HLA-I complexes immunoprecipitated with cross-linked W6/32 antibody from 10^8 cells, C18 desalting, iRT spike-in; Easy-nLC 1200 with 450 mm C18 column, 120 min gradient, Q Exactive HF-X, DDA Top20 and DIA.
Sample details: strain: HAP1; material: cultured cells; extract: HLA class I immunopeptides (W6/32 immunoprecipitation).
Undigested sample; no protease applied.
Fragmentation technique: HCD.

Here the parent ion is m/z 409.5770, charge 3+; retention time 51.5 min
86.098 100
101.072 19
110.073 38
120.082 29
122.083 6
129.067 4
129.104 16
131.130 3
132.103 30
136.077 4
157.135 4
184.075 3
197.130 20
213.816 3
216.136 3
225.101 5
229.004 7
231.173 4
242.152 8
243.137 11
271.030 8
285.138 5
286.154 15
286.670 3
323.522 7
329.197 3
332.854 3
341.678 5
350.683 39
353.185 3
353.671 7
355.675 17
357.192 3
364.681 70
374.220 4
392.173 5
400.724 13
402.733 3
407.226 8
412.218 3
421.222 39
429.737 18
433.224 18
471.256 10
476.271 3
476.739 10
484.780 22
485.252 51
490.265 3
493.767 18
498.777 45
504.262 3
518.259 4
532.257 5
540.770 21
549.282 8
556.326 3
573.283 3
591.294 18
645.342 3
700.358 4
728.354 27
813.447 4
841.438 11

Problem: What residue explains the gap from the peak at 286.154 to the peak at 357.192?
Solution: The gap amounts to 71.038; the matching residue is alanine (A) at residue mass 71.037.

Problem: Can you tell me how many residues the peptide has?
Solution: 10 residues long.

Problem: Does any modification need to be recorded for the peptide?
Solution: No.

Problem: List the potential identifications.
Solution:
  REAQVKFHVL (confident, 99%)

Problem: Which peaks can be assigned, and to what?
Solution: 86.098 -> L/I immonium, 101.072 -> Q immonium, 110.073 -> H immonium, 120.082 -> F immonium, 132.103 -> y1, 231.173 -> y2, 285.138 -> FH internal, 286.154 -> b2, 329.197 -> a3, 357.192 -> b3, 485.252 -> b4, 490.265 -> b8-NH3(2+), 498.777 -> b8(2+)
Likely also present: REFASHLQQL (3+), giving 433.224 -> b3, 504.262 -> b4, 591.294 -> b5, 728.354 -> b6, 841.438 -> b7